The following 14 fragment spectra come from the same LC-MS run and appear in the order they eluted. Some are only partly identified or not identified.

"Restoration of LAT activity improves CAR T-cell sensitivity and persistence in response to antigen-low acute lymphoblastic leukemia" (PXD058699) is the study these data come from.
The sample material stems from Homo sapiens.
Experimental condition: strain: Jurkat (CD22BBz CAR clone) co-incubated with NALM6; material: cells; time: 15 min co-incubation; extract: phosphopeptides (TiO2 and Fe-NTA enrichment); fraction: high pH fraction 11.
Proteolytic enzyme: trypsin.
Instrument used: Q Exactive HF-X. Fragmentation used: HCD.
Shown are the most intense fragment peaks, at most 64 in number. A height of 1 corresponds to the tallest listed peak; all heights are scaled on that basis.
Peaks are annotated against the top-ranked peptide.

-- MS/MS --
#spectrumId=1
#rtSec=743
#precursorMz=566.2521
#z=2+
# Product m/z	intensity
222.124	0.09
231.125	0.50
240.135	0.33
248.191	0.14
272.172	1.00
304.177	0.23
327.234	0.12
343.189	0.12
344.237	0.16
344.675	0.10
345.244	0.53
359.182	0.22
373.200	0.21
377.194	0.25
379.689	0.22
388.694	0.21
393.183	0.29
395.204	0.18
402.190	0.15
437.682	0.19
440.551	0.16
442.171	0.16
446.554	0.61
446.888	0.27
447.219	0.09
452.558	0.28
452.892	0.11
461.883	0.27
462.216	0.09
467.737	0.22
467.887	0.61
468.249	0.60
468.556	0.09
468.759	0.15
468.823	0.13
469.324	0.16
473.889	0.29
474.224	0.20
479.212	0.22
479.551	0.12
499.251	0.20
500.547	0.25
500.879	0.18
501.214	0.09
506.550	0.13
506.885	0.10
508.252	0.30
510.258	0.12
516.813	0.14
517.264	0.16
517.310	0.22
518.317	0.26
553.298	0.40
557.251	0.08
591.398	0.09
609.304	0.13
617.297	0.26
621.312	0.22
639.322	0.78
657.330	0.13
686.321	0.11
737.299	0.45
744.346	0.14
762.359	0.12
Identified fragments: 240.135 b2-H2O, 272.172 y2, 377.194 b3-H2O, 388.694 y7-H3PO4^2, 395.204 b3, 437.682 y7^2, 517.264 parent-H3PO4^2, 557.251 parent-H2O^2, 639.322 y6-H3PO4, 737.299 y6, 762.359 b7-H3PO4
ID: EKHPNSS[Phospho]PR (confidence 0.85) or EKHPNS[Phospho]SPR (confidence 0.05)
Mods: phosphorylation on S7
Matched intensity: 25%
Protein: AT-rich interactive domain-containing protein 4A (ARID4A, P29374)
Residues: 1158-1166
Species: Homo sapiens
Order not fixed by the main ion series: E1-K2, P4-S7, P8-R9

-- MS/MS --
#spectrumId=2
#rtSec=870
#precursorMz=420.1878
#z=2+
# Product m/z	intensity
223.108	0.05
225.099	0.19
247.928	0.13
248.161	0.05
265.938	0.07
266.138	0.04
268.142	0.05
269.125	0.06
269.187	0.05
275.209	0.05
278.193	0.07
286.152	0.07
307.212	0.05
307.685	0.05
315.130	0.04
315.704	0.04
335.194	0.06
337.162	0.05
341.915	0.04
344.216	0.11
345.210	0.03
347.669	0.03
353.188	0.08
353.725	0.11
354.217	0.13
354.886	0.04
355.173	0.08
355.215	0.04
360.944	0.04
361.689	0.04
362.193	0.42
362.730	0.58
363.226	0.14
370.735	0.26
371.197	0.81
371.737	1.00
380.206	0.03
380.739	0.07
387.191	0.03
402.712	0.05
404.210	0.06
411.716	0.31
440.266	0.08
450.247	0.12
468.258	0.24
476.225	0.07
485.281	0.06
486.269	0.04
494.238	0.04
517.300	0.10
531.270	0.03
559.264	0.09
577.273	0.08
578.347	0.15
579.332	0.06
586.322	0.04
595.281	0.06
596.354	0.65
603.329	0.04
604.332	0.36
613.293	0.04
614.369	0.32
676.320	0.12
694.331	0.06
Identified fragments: 225.099 b2, 248.161 y2, 335.194 y3, 371.197 parent-H3PO4^2, 404.210 y4-H3PO4, 494.238 b5-H3PO4, 517.300 y5-H3PO4, 595.281 b6-H3PO4, 604.332 y6-H3PO4
ID: HSLS[Phospho]STK (confidence 0.80) or HSLSS[Phospho]TK (confidence 0.15)
Protein: Huntingtin (HTT, P42858)
Residues: 1861-1867
Species: Homo sapiens

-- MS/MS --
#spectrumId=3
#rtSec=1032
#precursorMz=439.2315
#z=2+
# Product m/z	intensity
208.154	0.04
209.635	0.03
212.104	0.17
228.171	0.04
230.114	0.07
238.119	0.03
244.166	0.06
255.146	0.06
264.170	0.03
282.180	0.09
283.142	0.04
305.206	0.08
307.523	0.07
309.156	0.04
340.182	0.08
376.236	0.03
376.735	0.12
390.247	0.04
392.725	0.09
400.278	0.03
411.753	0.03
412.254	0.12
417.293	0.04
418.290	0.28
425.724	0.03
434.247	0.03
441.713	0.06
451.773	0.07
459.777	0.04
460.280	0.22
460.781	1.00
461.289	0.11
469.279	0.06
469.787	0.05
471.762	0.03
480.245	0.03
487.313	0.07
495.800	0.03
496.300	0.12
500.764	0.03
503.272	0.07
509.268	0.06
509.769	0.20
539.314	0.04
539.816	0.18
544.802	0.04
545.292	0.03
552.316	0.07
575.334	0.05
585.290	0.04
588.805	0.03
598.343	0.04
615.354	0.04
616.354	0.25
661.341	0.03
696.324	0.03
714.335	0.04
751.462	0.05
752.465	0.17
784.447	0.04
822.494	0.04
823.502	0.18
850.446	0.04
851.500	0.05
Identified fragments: 228.171 b2, 244.166 y2, 390.247 parent-H3PO4^2, 469.279 y4, 552.316 y5-H3PO4, 714.335 b6-NH3
ID: VKT[Phospho]PQPK (confidence 0.90)
Mods: phosphorylation on T3
Matched intensity: 6%
Protein: Histone H1.3 (H1-3, P16402)
Residues: 178-184
Species: Homo sapiens
Order not fixed by the main ion series: V1-K2, P4-Q5, P6-K7

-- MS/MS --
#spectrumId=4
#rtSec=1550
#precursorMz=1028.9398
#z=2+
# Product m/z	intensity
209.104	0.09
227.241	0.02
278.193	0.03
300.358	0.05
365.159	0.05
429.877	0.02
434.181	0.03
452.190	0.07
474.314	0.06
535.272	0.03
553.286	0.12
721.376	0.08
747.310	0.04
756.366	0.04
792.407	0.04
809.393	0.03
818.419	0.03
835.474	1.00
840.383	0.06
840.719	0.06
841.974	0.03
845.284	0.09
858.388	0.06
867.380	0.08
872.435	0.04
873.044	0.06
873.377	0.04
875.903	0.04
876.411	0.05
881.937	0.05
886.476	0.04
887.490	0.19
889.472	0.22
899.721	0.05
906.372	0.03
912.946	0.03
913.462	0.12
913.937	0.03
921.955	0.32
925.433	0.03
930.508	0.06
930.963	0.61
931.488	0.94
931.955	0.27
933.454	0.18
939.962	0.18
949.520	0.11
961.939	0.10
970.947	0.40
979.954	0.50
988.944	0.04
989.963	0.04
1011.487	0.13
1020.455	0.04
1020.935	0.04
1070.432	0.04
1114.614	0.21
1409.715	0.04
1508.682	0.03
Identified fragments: 209.104 b2, 365.159 b4-H3PO4, 452.190 b5-H3PO4, 535.272 y5-H2O, 553.286 y5, 721.376 y7, 792.407 y8, 845.284 b8-H3PO4, 872.435 y9-NH3, 875.903 y17-H3PO4^2, 876.411 y17-H3PO4^2 M+1, 889.472 y9, 979.954 parent-H3PO4^2, 1070.432 b10-H3PO4, 1114.614 y11
ID: HASS[Phospho]SPES[Phospho]PKPAPAPGSHR (confidence 0.35) or HASSS[Phospho]PES[Phospho]PKPAPAPGSHR (confidence 0.30) or HAS[Phospho]SSPES[Phospho]PKPAPAPGSHR (confidence 0.25)
Protein: Serine/arginine repetitive matrix protein 2 (SRRM2, Q9UQ35)
Residues: 433-451
Species: Homo sapiens

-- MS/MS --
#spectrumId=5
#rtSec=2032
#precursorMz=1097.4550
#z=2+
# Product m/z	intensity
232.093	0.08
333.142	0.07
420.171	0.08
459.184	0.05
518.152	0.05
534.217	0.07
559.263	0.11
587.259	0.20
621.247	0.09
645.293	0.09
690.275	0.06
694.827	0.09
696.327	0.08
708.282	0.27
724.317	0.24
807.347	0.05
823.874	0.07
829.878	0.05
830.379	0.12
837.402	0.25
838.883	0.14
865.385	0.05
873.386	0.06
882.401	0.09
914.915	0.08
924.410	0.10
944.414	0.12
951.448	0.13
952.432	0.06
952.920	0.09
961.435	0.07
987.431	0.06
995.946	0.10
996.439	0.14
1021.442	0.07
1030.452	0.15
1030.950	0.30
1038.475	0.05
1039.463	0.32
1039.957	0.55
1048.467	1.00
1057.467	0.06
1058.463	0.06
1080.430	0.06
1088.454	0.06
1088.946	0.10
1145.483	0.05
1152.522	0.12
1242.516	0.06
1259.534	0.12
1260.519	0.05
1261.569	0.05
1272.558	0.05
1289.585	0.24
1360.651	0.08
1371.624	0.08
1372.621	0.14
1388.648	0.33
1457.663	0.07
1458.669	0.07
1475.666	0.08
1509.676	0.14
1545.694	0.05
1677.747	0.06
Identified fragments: 232.093 y3-H3PO4, 333.142 y4-H3PO4, 420.171 y5-H3PO4, 518.152 y5, 534.217 y6-H3PO4, 559.263 a5, 587.259 b5, 621.247 y7-H3PO4, 645.293 b11^2, 694.827 b12^2, 696.327 a6, 708.282 y8-H3PO4, 724.317 b6, 807.347 y9-H3PO4, 823.874 y16-H3PO4^2, 829.878 b15-H2O^2, 830.379 b15-NH3^2, 837.402 b7, 838.883 b15^2, 873.386 b16-H2O^2, 882.401 b16^2, 924.410 b17-NH3^2, 944.414 y10-H3PO4, 951.448 b8, 952.432 b18-H2O^2, 952.920 b18-NH3^2, 961.435 b18^2, 995.946 b19-H3PO4^2, 996.439 b19-H3PO4^2 M+1, 1021.442 b9-NH3, 1038.475 b9, 1048.467 parent-H3PO4^2, 1058.463 y11-H3PO4, 1088.454 parent-H2O^2, 1088.946 parent-NH3^2, 1145.483 y12-H3PO4, 1152.522 b10, 1259.534 y13-H3PO4, 1272.558 b11-NH3, 1289.585 b11, 1360.651 a12, 1371.624 b12-NH3, 1372.621 y14-H3PO4, 1388.648 b12, 1457.663 b13-H2O, 1458.669 b13-NH3, 1475.666 b13, 1509.676 y15-H3PO4, 1545.694 b14-NH3
ID: TSFNHHINSNHVSSNSTGS[Phospho]S (confidence 0.55) or TSFNHHINSNHVSSNSTGSS[Phospho] (confidence 0.25) or TSFNHHINSNHVSSNST[Phospho]GSS (confidence 0.10) or TSFNHHINSNHVSSNS[Phospho]TGSS (confidence 0.05)
Protein: G protein-coupled receptor kinase 5 (GRK5, P34947)
Residues: 571-590
Species: Homo sapiens

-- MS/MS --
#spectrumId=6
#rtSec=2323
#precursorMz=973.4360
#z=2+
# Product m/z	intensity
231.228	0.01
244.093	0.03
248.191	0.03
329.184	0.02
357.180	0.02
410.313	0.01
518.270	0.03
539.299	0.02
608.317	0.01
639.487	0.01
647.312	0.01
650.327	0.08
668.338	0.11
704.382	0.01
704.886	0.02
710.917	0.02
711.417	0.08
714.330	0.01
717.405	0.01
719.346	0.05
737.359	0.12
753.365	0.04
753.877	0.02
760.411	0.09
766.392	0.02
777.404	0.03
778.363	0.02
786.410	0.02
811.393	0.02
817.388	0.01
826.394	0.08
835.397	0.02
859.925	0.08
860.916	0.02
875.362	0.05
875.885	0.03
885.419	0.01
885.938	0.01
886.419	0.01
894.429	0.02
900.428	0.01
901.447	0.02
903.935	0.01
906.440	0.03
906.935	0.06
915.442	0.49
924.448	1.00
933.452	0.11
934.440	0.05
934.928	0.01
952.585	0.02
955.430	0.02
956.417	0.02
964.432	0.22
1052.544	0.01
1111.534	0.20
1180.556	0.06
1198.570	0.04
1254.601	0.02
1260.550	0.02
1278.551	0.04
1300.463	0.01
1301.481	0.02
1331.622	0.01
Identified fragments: 518.270 y4, 539.299 int(PVRAD), 647.312 y5, 650.327 b6-H2O, 668.338 b6, 737.359 b7-H3PO4, 811.393 y14-H3PO4^2, 859.925 y15-H3PO4^2, 924.448 parent-H3PO4^2, 964.432 parent-H2O^2, 1111.534 y9, 1180.556 y10-H3PO4
ID: EPVRADS[Phospho]PVHMEQQSR (confidence 0.90)
Mods: phosphorylation on S7
Matched intensity: 51%
Protein: Mediator of RNA polymerase II transcription subunit 26 (MED26, O95402)
Residues: 441-456
Species: Homo sapiens
Order not fixed by the main ion series: E1-D6, P8-M11, Q13-R16

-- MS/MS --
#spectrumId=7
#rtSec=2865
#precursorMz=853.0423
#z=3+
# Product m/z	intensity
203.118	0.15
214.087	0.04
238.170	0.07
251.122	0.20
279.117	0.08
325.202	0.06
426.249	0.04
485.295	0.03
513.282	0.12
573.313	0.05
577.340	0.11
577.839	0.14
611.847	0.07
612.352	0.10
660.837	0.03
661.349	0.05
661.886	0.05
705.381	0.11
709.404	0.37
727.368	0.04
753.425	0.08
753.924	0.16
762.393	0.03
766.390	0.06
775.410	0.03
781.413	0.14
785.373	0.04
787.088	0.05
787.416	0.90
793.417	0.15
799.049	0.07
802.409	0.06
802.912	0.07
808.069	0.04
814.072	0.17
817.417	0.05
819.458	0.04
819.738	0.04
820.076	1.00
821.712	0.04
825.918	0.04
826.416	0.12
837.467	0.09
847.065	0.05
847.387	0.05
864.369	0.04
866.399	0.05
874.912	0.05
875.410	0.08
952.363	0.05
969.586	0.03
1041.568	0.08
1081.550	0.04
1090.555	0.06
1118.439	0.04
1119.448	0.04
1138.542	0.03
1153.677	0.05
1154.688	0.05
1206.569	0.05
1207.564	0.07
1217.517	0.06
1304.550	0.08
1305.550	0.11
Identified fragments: 573.313 y11^2, 705.381 y7, 864.369 b7-H3PO4
ID: FM[Oxidation]EQSRS[Phospho]PSVS[Phospho]PSKQPVSTSSK (confidence 0.20) or FM[Oxidation]EQSRSPSVSPSKQPVS[Phospho]TSS[Phospho]K (confidence 0.05) or something unlisted (confidence 0.75)

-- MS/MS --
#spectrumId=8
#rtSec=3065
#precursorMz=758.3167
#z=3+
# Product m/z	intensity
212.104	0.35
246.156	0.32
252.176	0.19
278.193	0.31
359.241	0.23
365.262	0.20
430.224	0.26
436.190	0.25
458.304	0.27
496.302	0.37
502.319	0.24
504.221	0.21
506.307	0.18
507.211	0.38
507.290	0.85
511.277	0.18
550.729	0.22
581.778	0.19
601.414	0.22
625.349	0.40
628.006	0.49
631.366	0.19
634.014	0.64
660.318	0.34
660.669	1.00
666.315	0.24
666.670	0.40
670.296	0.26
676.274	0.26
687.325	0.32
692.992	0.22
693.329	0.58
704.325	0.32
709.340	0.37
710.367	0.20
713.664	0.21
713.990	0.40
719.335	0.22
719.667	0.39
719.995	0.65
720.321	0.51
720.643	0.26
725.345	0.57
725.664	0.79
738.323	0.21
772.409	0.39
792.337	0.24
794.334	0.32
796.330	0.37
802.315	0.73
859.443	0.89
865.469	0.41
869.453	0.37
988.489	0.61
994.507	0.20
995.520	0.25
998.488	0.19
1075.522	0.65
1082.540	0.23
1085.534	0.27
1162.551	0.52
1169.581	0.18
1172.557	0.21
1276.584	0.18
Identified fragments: 246.156 y2, 359.241 y3, 430.224 y7^2, 496.302 y4, 507.211 b9-H3PO4^2, 550.729 b10-H3PO4^2, 581.778 y10^2, 625.349 y5, 676.274 b5, 687.325 y12^2, 725.664 parent-H3PO4^3, 772.409 y6, 802.315 b7-H3PO4, 859.443 y7, 988.489 y8, 1075.522 y9, 1162.551 y10, 1276.584 y11
ID: RDQM[Oxidation]EGS[Phospho]PNSSESFEHIAR (confidence 0.99)
Mods: oxidation on M4 and phosphorylation on S7
Matched intensity: 33%
Protein: Protein PRRC2C (PRRC2C, Q9Y520)
Residues: 773-791
Species: Homo sapiens
Order not fixed by the main ion series: R1-E5, G6-S7, A18-R19

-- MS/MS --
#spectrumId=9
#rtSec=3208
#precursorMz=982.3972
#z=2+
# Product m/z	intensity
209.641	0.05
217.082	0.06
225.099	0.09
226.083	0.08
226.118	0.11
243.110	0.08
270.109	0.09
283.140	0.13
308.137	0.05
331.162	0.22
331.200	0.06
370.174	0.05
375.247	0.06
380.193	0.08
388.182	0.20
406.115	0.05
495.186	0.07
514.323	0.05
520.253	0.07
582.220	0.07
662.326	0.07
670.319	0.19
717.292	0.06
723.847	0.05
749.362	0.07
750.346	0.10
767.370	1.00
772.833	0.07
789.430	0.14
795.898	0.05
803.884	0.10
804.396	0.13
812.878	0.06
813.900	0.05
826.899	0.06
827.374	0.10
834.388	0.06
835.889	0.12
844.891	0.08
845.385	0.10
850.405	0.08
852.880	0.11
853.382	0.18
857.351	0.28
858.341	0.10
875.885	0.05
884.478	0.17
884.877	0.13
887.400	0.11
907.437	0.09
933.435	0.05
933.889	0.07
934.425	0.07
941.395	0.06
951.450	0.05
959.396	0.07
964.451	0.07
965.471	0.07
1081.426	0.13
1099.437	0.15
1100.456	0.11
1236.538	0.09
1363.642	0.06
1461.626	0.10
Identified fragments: 217.082 y2-NH3, 225.099 b2-H2O, 226.083 b2-NH3, 226.118 int(PQ), 243.110 b2, 270.109 int(PGD), 283.140 int(PGQ), 331.162 y3, 370.174 y4-H2O, 380.193 int(PPGQ), 388.182 y4, 495.186 b5-NH3, 582.220 b6-NH3, 670.319 y7, 749.362 y8-H2O, 750.346 y8-NH3, 767.370 y8, 850.405 y9-H3PO4, 907.437 y10-H3PO4, 959.396 b9
ID: QNPGDSC[Carbamidomethyl]SLGT[Phospho]PPGQGPQS (confidence 0.85) or something unlisted (confidence 0.15)
Mods: carbamidomethylation on C7 and phosphorylation on T11
Matched intensity: 43%
Protein: Interleukin-10 receptor subunit beta (IL10RB, Q08334)
Residues: 307-325
Species: Homo sapiens
Order not fixed by the main ion series: Q1-N2, P3-L9, G10-T11, P13-Q15, P17-S19

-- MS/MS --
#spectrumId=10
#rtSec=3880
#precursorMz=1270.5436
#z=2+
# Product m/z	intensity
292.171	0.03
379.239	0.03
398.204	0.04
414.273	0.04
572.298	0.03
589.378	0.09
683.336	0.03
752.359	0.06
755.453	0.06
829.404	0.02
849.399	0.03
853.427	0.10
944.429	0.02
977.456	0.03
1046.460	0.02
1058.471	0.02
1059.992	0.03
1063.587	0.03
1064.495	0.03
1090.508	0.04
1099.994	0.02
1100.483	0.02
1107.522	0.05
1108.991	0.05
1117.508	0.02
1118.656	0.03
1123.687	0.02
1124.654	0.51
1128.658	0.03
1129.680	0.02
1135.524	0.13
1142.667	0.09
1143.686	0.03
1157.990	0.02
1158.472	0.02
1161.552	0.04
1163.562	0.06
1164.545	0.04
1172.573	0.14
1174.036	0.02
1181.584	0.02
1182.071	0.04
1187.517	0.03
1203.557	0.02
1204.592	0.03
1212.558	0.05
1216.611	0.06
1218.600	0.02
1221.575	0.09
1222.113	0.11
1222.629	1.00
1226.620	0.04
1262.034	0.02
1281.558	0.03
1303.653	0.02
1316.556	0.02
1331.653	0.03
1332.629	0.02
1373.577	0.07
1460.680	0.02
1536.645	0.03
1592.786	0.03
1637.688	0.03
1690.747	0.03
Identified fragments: 398.204 b4, 414.273 y4, 683.336 b7, 752.359 b8-H3PO4, 1090.508 y9, 1161.552 y10, 1262.034 parent-NH3^2, 1281.558 b13-H3PO4, 1592.786 y15-H3PO4, 1690.747 y15
ID: KPGDGEVS[Phospho]PSTEDAPFQHS[Phospho]PLGK (confidence 0.90)
Mods: phosphorylation on S8 and phosphorylation on S19
Matched intensity: 9%
Protein: Germinal-center associated nuclear protein (MCM3AP, O60318)
Residues: 520-542
Species: Homo sapiens
Order not fixed by the main ion series: K1-D4, G5-V7, P9-D13, P15-S19, P20-K23

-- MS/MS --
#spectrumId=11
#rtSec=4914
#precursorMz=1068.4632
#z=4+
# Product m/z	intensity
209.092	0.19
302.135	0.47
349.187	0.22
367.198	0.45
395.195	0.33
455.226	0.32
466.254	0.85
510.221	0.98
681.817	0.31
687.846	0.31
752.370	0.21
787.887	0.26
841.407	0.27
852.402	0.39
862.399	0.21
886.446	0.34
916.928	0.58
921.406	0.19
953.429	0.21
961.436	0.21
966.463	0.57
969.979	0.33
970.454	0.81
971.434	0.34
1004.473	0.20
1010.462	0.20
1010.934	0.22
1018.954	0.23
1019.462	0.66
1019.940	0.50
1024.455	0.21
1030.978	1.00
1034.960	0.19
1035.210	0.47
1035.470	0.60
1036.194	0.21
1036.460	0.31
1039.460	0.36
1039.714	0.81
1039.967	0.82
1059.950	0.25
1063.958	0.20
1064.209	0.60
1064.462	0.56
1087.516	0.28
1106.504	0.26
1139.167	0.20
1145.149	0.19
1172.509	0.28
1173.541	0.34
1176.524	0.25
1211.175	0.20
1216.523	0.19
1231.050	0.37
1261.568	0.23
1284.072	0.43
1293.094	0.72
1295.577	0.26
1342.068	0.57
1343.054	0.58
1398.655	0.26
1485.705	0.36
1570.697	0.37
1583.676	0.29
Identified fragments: 209.092 b2-NH3, 302.135 int(SVD), 395.195 b4-NH3, 466.254 y4, 510.221 b5-NH3, 681.817 y11^2, 841.407 y7, 953.429 b9-H2O, 971.434 b9, 1004.473 y8, 1063.958 parent-H2O^4, 1064.209 parent-NH3^4, 1064.462 parent-NH3^4 M+1, 1087.516 y9-H2O, 1139.167 y30^3, 1172.509 y20-H2O^2, 1211.175 y32^3, 1261.568 b24-H3PO4^2, 1293.094 y23-H3PO4^2, 1342.068 y23^2, 1570.697 b15-H2O, 1583.676 b29^2
ID: QPSVDLTDDDQTSSVPHSAIS[Phospho]DIMSSDQETYSC[Carbamidomethyl]KPHGR (confidence 0.30) or QPSVDLTDDDQTSSVPHS[Phospho]AISDIMSSDQETYSC[Carbamidomethyl]KPHGR (confidence 0.30) or QPSVDLTDDDQTSSVPHSAISDIMS[Phospho]SDQETYSC[Carbamidomethyl]KPHGR (confidence 0.10) or QPSVDLTDDDQTSSVPHSAISDIMSS[Phospho]DQETYSC[Carbamidomethyl]KPHGR (confidence 0.05) or something unlisted (confidence 0.25)

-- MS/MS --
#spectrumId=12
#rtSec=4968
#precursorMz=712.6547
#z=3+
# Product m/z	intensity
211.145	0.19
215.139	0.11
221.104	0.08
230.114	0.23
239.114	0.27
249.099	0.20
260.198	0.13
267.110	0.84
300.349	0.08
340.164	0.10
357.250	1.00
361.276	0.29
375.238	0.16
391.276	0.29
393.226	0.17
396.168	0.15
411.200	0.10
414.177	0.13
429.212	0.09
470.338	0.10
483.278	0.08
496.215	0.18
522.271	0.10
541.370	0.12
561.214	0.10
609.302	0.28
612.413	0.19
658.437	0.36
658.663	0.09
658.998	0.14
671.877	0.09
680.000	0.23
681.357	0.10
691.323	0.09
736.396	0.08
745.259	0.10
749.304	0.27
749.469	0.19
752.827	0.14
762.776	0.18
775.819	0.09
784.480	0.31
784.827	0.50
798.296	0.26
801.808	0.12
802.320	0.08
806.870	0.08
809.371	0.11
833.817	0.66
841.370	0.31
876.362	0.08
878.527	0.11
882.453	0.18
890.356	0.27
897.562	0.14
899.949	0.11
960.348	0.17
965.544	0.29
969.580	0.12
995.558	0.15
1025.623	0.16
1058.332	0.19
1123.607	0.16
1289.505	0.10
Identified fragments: 211.145 int(IP), 239.114 a2, 249.099 b2-H2O, 260.198 y2, 267.110 b2, 357.250 y3, 375.238 y7^2, 393.226 int(HAAI), 396.168 b3-H2O, 414.177 b3, 470.338 y4, 483.278 y9^2, 541.370 y5, 561.214 b4, 612.413 y6, 680.000 parent-H3PO4^3, 691.323 parent-CH4SO^3, 745.259 b6-H3PO4, 749.304 b13-H3PO4^2, 749.469 y7, 762.776 b12^2, 784.827 b14-H3PO4^2, 798.296 b13^2, 833.817 b14^2, 841.370 b15-H3PO4^2, 890.356 b15^2, 960.348 b8-H3PO4, 965.544 y9, 1058.332 b8, 1289.505 b11-H3PO4
ID: HEFM[Oxidation]S[Phospho]DTNLSEHAAIPLK (confidence 0.80) or HEFM[Oxidation]SDT[Phospho]NLSEHAAIPLK (confidence 0.15)
Protein: Dedicator of cytokinesis protein 2 (DOCK2, Q92608)
Residues: 1727-1744
Species: Homo sapiens

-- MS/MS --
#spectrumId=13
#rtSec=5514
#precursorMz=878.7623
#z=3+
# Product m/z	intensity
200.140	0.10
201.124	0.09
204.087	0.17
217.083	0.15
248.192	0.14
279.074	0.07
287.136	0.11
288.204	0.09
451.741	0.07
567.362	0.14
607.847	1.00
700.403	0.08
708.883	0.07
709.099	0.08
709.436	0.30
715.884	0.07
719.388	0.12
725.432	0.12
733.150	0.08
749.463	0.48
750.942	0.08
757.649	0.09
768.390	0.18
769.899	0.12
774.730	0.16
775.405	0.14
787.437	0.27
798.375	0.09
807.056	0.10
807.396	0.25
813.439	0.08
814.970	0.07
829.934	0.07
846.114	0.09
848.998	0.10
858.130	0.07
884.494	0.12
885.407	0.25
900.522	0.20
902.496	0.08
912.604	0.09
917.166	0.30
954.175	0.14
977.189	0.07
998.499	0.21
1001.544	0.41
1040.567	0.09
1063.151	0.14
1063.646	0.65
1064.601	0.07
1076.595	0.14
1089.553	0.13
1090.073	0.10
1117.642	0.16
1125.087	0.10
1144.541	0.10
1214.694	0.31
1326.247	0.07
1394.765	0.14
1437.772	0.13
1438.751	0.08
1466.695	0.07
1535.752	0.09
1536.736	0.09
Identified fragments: 288.204 y2, 451.741 b8^2, 700.403 y6-H3PO4, 769.899 b15-H3PO4^2, 787.437 y7-H3PO4, 798.375 y6, 885.407 y7, 900.522 y8-H3PO4, 998.499 y8, 1001.544 b9, 1535.752 y14-H3PO4
ID: APEKPLHEVPSGNS[Phospho]LLSS[Phospho]ETILR (confidence 0.30) or APEKPLHEVPSGNS[Phospho]LLSSET[Phospho]ILR (confidence 0.25) or APEKPLHEVPS[Phospho]GNSLLSS[Phospho]ETILR (confidence 0.20) or APEKPLHEVPS[Phospho]GNSLLSSET[Phospho]ILR (confidence 0.15)
Protein: SH3 domain-containing kinase-binding protein 1 (SH3KBP1, Q96B97)
Residues: 69-91
Species: Homo sapiens

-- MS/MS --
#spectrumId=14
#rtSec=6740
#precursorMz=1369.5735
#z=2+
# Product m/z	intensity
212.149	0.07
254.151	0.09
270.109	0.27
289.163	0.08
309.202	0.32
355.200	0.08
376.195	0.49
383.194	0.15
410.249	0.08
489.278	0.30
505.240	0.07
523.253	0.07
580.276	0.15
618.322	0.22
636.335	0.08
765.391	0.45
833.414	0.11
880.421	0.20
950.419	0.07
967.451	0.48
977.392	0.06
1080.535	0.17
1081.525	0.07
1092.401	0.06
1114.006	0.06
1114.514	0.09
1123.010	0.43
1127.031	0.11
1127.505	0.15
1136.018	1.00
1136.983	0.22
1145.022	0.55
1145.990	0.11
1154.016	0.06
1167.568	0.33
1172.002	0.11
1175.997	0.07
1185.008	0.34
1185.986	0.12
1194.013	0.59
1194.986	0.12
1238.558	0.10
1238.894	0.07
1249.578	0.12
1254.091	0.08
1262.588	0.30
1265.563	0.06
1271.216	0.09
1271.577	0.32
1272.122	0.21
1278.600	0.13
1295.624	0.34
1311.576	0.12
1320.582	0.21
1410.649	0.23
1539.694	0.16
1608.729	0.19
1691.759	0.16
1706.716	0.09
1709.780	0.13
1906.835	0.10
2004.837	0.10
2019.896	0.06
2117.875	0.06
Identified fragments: 254.151 b3, 270.109 int(PGD), 289.163 y2, 376.195 y3, 383.194 int(PGDL), 489.278 y4, 505.240 b6-H2O, 523.253 b6, 618.322 y5, 636.335 b7, 765.391 y6, 833.414 b9-H3PO4, 880.421 y7, 950.419 y8-NH3, 967.451 y8, 1080.535 y9, 1167.568 y10, 1194.013 y21-H3PO4^2, 1278.600 y11-NH3, 1295.624 y11, 1320.582 parent-H3PO4^2, 1410.649 y12, 1539.694 y13, 1608.729 y14-H3PO4, 1709.780 y15-H3PO4, 2004.837 y17-H3PO4
ID: GPVPGDLS[Phospho]QTS[Phospho]EDQSLSDFEISNR (confidence 0.95)
Mods: phosphorylation on S8 and phosphorylation on S11
Matched intensity: 47%
Protein: Sorting nexin-29 (SNX29, Q8TEQ0)
Residues: 632-655
Species: Homo sapiens
Order not fixed by the main ion series: G1-V3, P4-D6, S8-S11, N23-R24